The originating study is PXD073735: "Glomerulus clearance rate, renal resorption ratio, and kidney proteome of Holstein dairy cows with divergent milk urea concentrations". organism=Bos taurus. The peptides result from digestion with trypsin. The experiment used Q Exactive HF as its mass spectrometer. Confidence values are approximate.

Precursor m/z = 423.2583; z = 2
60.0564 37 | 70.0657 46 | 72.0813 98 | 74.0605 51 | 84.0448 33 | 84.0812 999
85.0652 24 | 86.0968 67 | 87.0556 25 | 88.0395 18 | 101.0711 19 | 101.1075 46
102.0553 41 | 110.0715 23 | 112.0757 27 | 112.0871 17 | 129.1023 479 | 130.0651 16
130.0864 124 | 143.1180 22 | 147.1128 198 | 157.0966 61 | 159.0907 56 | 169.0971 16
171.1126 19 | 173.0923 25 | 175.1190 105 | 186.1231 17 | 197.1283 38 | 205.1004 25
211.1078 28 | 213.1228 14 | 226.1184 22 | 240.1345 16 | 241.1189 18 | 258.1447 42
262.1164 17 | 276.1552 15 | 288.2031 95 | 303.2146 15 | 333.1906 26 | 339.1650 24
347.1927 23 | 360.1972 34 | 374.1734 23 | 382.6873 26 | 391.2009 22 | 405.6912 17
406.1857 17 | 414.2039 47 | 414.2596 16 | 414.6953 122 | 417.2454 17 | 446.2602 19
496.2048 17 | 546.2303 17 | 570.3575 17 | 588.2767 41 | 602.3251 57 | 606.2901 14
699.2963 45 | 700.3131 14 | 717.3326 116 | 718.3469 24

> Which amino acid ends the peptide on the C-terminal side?
Lysine (K)

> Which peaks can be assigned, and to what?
[(147.1128, "y1 +K"), (276.1552, "y2 +E"), (347.1927, "y3 +A"), (446.2602, "y4 +V"), (186.1231, "b2 +KG"), (570.3575, "b6"), (129.1023, "y1-H2O"), (130.0864, "y1-NH3"), (258.1447, "y2-H2O"), (169.0971, "b2-NH3"), (101.1075, "a1"), (72.0813, "V immonium"), (74.0605, "T immonium"), (84.0448, "E-H2O immonium"), (84.0812, "K-NH3 immonium"), (86.0968, "L/I immonium"), (102.0553, "E immonium")]

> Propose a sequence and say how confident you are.
KGTIVAEK (0.99)

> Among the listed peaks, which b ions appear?
b2 and b6.

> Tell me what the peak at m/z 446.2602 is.
You are looking at y4 at m/z 446.2602, which corresponds to the last 4 residues (VAEK), charge 1+.